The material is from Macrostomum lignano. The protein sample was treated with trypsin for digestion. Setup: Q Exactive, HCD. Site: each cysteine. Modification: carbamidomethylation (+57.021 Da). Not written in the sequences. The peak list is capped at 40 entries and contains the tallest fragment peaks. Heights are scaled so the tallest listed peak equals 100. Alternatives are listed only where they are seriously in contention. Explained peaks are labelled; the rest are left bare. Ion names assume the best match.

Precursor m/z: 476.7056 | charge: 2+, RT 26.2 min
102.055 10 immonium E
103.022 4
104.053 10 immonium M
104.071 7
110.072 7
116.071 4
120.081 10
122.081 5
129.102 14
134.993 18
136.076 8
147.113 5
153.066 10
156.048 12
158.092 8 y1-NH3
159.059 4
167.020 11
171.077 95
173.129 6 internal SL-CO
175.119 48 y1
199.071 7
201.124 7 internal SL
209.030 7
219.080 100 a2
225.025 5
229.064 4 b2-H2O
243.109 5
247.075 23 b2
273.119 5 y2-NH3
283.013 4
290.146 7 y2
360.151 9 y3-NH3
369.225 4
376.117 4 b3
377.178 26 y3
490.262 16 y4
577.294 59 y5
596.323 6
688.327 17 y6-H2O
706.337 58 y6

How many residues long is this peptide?
It has 8 residues.

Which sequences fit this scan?
DMESLSDR
Confidence: very strong, 99%

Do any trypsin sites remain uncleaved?
No missed sites.

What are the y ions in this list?
y1, y2, y3, y4, y5 and y6.